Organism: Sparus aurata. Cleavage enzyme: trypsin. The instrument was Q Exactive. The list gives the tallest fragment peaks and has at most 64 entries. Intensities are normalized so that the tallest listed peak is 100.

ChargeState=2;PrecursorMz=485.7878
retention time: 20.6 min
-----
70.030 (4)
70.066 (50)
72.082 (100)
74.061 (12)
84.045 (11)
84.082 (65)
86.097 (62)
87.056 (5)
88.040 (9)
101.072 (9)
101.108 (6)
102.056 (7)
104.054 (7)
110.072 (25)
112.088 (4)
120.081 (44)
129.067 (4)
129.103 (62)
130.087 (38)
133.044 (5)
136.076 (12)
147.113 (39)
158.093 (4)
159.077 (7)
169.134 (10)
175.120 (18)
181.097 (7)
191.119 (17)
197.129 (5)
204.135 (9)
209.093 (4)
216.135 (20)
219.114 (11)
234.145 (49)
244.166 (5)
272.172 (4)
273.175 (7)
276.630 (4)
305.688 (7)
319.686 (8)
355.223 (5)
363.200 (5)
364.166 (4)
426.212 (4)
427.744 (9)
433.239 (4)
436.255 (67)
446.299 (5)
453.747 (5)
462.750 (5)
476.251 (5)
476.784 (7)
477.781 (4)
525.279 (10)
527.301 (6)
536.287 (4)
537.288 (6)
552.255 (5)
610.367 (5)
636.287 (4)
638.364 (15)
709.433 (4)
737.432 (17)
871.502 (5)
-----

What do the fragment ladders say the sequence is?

The precursor appears at m/z 485.7878 with charge 2+; its neutral mass is 969.561 Da.

We read the y series from the C-terminus, starting from water plus a proton (19.018):
y1 147.113: +128.095 = K
y2 234.145: +87.032 = S
y4 446.299: +212.154 = perhaps L/I + V (order unknown)
y ion 871.502: +425.203 = an open gap
Remaining mass between the last y ion and MH+: 99.07 = V

We read the b series from the N-terminus, starting from a proton (1.007):
b2 197.129: +196.122 = perhaps P + V (order unknown)
b ion 525.279: +328.150 = an open gap
b ion 638.364: +113.085 = L/I
b ion 737.432: +99.068 = V
From the last b ion to the whole peptide (MH+ - H2O): 215.13 = perhaps K + S (order unknown)

Given the precursor mass, the b ion at 197.129 and the y ion at 871.502 break bonds that are 97.06 apart: P

The steps fix VP[328.150 Da]LVSK, where a mass stands for residues that they leave open. Leu and Ile weigh the same, so both are written L.

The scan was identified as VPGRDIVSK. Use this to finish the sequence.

- GRD: calculated 328.150, observed 328.150
Total: 969.561 Da calculated, 969.561 Da from the precursor.

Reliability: near certain, 99%
Labelled peaks:
imm. P 70.066
imm. V 72.082
imm. K-NH3 84.082
imm. L/I 86.097
imm. D 88.040
imm. K 101.108
imm. R-NH3 112.088
y_1-H2O 129.103
y_1-NH3 130.087
y_1 147.113
a_2 169.134
b_2 197.129
y_2-H2O 216.135
y_2 234.145
b_6²⁺ 319.686
int PGRD 426.212
y_8-NH3²⁺ 427.744
y_8²⁺ 436.255
y_4 446.299
prec-H2O²⁺ 476.784
b_5 525.279
a_6 610.367
b_6 638.364
a_7 709.433
b_7 737.432
y_8 871.502